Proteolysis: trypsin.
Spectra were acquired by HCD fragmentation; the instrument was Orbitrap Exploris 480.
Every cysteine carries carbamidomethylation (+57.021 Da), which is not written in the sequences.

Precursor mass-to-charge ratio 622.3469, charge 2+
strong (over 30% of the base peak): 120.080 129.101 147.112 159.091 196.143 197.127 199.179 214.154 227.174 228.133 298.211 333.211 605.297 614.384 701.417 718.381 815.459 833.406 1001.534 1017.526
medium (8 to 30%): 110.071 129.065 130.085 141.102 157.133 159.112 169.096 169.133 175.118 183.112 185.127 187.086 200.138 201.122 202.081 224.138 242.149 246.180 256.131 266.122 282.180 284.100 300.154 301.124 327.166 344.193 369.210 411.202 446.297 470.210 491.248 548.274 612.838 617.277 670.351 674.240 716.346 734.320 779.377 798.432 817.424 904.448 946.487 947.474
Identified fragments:
175.118 → y(1)
199.179 → a(2)
227.174 → b(2)
228.133 → internal IGG
298.211 → b(3)
300.154 → internal AID
548.274 → y(5)
605.297 → y(6)
718.381 → y(7)
833.406 → y(8)
946.487 → y(9)
1017.526 → y(10)
Proposed peptides: {"IIAIDIGGTNTR": "very likely, 90%"}
Modifications: none
Precursor error: -11.2 ppm
Intensity explained: 31%
Cleavages seen: 7 of 11
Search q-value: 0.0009
Order not shown by the fragments: G8-T11
Looks chimeric with: QIWNSPAISVK [z=2] - y(1) 147.112, b(2) 242.149, y(2) 246.180, y(3) 333.211, y(4) 446.297, y(6) 614.384, y(7) 701.417, y(8) 815.459, y(9) 1001.534